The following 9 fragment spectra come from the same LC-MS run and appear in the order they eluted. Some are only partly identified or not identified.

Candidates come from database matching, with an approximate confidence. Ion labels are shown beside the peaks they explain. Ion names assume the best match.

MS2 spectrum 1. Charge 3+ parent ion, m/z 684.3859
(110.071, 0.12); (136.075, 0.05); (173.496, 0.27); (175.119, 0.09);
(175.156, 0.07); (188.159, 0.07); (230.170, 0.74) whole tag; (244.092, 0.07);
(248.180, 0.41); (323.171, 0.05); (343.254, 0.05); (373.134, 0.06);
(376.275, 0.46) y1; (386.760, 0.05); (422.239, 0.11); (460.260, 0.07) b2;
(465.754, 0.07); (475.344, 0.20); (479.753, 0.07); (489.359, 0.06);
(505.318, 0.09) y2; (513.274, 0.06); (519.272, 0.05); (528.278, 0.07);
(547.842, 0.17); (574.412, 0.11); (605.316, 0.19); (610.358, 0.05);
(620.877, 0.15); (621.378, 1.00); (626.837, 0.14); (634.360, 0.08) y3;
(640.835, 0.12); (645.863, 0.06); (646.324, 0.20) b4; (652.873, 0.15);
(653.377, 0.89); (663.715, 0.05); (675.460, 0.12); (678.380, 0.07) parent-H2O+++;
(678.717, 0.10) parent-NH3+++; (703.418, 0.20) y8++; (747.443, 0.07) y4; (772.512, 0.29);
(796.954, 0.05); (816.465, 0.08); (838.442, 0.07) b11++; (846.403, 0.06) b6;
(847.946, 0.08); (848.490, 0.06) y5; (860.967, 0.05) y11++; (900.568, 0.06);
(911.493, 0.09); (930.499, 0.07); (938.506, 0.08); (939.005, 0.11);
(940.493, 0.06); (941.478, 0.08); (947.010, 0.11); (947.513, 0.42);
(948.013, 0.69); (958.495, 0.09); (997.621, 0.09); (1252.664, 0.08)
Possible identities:
1) [TMT6plex]-TEADAEK[TMT6plex]TLEEK[TMT6plex], probability 0.99
Further peaks fit a co-eluting peptide: [TMT6plex]-C[Carbamidomethyl]REPVSPPGAPTVVK[TMT6plex], 3+, precursor 684.73. Ions: 475.344 (y2); 574.412 (y3); 675.460 (y4); 772.512 (y5); 900.568 (y7); 958.495 (b6); 997.621 (y8)

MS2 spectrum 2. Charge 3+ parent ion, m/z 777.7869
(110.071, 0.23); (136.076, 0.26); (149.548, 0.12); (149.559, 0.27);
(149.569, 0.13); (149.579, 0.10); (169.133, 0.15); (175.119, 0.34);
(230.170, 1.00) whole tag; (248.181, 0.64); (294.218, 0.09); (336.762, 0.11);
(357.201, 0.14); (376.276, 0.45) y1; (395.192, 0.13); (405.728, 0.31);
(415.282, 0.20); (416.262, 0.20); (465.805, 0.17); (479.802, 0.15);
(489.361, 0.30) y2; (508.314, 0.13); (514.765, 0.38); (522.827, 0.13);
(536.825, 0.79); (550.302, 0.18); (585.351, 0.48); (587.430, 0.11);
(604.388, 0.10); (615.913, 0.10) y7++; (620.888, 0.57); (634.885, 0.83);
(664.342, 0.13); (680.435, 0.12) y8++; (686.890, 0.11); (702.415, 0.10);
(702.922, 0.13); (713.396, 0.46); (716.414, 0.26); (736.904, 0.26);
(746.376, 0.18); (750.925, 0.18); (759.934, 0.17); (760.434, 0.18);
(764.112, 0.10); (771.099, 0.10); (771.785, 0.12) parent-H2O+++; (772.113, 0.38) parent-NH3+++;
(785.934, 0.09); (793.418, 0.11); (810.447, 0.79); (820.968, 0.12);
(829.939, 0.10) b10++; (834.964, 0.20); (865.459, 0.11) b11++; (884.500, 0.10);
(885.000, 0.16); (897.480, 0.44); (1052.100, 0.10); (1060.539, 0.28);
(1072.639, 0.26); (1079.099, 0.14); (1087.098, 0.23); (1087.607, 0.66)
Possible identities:
1) [TMT6plex]-ERQEAEEAK[TMT6plex]EALLK[TMT6plex], probability 0.90
Further peaks fit a co-eluting peptide: [TMT6plex]-K[TMT6plex]LEEGGPVYSPPAEAAVR, 3+, precursor 776.77. Ions: 175.119 (y1); 416.262 (y4); 713.396 (y7); 810.447 (y8); 897.480 (y9); 1060.539 (y10); 1072.639 (b6)

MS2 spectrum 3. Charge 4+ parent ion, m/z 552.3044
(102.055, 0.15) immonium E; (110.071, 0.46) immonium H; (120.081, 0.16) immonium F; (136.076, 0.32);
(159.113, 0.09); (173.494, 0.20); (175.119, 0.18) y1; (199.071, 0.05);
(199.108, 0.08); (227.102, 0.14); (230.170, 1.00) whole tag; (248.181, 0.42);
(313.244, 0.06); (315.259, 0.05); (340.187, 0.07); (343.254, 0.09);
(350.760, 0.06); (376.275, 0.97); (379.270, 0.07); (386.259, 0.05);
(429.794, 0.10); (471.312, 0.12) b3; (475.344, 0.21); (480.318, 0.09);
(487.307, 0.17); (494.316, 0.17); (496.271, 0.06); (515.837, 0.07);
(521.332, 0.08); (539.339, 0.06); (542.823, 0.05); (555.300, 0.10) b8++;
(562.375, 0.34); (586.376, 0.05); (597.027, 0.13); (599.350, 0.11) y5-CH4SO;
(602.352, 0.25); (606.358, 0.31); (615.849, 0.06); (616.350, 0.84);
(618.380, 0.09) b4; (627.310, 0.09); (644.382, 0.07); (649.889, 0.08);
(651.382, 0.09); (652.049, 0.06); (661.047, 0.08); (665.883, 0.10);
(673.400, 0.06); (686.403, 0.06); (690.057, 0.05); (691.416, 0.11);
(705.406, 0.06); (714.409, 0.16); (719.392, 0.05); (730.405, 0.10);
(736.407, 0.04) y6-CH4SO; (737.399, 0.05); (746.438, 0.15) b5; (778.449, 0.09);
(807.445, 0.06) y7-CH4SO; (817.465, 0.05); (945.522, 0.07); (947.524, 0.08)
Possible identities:
1) [TMT6plex]-GIAFQHPEIIAHM[Oxidation]ELVR, probability 0.90

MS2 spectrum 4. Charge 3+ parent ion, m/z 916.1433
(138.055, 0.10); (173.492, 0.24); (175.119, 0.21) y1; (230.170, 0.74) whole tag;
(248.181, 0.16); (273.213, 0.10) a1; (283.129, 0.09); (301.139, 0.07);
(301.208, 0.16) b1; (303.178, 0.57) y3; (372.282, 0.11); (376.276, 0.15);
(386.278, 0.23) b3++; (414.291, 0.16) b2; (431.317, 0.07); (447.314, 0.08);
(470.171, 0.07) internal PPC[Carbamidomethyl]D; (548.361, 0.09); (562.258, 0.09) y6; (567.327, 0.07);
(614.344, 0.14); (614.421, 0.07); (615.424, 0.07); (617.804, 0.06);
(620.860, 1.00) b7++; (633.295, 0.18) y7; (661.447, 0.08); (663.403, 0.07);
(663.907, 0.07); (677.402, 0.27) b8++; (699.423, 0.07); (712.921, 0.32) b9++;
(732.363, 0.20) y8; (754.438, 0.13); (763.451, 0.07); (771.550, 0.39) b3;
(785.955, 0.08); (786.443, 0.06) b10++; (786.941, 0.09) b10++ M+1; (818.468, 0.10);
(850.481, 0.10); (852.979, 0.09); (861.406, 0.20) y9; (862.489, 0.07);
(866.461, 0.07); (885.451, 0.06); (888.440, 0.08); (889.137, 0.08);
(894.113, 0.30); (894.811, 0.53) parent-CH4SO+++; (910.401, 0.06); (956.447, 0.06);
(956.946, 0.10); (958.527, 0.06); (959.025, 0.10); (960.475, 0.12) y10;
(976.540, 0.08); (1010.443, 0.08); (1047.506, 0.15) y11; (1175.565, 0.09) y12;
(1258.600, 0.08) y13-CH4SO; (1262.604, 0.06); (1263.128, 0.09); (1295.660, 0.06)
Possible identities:
1) [TMT6plex]-ALK[TMT6plex]PPC[Carbamidomethyl]DLAM[Oxidation]QSVEVAGSDGAR, probability 0.99

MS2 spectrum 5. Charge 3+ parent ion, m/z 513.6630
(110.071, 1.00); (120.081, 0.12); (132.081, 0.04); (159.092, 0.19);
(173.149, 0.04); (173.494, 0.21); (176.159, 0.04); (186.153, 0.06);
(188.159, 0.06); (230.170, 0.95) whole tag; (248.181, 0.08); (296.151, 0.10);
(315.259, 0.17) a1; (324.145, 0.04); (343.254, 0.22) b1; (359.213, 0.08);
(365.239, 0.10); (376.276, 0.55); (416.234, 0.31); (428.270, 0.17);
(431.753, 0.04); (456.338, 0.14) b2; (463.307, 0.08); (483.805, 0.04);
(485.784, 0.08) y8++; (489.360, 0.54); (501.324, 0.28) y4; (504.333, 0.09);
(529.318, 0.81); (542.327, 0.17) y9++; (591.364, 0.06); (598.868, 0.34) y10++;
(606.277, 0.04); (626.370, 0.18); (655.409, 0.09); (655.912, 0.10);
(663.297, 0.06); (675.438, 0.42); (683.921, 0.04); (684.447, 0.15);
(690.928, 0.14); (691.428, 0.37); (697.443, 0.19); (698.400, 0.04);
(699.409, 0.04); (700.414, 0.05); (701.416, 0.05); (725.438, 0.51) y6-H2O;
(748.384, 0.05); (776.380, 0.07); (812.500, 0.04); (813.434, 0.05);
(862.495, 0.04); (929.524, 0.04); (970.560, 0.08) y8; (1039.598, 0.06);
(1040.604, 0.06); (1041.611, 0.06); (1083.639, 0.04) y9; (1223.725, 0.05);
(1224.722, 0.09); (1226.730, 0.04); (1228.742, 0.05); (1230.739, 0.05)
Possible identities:
1) [TMT6plex]-ILLQVEILNVR, probability 0.25
Further peaks fit a co-eluting peptide: [TMT6plex]-EGIPVHWLK[TMT6plex], 3+, precursor 512.98. Ions: 376.276 (y1); 416.234 (b2); 489.360 (y2); 529.318 (b3); 626.370 (b4); 675.438 (y3); 862.495 (b6)

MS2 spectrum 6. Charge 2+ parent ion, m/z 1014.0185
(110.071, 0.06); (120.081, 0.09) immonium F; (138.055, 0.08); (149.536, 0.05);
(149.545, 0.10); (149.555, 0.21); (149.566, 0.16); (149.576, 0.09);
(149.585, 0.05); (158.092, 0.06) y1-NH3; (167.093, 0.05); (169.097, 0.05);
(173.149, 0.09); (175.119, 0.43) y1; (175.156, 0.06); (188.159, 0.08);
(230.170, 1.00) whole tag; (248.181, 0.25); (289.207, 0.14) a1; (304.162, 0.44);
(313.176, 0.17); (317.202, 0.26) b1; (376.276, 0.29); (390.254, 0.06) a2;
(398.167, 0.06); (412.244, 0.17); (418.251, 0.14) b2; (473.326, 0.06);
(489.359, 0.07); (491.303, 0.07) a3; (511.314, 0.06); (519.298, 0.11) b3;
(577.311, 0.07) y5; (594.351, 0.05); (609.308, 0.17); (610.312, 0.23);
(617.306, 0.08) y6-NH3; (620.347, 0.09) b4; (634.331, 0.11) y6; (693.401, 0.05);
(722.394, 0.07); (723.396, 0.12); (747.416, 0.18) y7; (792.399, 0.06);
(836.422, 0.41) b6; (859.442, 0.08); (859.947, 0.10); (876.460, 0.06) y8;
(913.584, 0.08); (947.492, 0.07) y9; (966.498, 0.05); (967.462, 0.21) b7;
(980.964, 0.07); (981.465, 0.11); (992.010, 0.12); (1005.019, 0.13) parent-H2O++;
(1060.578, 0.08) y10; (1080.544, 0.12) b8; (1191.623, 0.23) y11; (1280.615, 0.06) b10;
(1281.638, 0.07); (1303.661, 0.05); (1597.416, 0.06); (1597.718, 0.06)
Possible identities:
1) [TMT6plex]-STTTTDMIAELGPAFSR, probability 0.99

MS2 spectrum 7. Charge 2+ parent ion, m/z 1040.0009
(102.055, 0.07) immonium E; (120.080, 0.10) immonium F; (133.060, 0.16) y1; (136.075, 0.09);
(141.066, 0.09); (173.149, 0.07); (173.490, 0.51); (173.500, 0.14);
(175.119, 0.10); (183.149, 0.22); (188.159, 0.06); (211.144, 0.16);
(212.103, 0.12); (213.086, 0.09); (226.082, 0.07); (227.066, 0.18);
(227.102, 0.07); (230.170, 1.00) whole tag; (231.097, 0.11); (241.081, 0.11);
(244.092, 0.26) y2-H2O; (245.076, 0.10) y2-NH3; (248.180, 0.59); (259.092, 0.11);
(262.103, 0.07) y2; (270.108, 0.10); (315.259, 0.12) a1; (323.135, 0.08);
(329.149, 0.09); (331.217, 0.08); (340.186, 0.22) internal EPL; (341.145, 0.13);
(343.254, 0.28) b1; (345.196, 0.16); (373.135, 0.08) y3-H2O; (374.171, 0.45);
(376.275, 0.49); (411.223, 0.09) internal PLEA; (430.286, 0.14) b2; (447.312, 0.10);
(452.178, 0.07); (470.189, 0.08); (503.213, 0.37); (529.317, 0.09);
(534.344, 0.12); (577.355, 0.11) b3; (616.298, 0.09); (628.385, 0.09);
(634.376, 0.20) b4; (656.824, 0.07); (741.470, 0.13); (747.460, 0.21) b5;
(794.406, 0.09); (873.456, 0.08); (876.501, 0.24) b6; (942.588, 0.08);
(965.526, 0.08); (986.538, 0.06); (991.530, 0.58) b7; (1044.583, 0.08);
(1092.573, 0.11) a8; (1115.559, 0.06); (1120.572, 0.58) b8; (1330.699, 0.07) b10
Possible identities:
1) [TMT6plex]-LSFGLEDEPLEAGTEEN, probability 0.99

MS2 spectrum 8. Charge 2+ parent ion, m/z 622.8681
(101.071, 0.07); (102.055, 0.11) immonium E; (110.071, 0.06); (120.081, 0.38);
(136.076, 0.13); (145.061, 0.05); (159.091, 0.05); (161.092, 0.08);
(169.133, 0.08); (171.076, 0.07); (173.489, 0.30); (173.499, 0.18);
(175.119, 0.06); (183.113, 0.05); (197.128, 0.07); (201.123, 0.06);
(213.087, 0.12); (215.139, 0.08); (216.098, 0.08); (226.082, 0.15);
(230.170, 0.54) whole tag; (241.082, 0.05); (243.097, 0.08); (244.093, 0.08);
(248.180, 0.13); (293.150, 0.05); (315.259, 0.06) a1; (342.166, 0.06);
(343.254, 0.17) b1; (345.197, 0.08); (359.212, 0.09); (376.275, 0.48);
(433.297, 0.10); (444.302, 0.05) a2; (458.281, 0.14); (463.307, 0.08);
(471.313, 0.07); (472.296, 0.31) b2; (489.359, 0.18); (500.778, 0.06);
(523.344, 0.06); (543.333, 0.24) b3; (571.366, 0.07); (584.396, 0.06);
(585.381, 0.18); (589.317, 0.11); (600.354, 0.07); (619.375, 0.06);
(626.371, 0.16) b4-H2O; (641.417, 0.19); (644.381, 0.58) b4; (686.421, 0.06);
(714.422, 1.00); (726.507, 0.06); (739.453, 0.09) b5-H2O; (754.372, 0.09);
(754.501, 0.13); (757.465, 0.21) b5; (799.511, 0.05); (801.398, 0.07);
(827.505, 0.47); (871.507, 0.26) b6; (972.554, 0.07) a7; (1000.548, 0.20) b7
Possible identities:
1) [TMT6plex]-LEATINELI, probability 0.99

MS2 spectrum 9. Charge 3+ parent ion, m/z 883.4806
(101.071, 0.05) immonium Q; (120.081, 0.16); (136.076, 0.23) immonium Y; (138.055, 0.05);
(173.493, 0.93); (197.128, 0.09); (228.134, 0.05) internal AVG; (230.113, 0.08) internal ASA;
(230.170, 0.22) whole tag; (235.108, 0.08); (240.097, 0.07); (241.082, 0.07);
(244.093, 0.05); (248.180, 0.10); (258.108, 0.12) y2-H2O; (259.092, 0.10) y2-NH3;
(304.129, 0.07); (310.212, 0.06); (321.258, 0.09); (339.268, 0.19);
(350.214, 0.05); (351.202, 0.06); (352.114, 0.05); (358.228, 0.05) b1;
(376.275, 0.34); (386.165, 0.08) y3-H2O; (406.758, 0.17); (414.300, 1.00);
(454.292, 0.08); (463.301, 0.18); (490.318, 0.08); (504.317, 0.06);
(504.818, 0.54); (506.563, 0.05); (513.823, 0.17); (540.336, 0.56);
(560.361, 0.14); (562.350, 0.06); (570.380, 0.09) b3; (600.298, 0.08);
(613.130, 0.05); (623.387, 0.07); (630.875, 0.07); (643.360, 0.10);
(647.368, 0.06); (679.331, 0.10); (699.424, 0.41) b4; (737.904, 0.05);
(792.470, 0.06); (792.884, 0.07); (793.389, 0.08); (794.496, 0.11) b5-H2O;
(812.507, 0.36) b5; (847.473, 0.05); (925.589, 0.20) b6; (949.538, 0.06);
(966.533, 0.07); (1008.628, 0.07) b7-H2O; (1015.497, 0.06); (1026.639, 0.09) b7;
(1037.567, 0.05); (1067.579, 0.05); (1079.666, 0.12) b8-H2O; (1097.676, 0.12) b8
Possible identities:
1) [TMT6plex]-QIVEILTAYASAVGIGTTQVQQE, probability 0.90

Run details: The sample derives from Sus scrofa domesticus. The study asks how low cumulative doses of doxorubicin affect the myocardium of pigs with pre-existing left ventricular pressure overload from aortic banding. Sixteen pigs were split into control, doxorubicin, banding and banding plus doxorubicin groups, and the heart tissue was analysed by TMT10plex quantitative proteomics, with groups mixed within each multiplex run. Experimental condition: strain: Large White; material: myocardial tissue. Digestion of the proteins employed trypsin. Spectra were acquired by HCD fragmentation; the instrument was Orbitrap Fusion.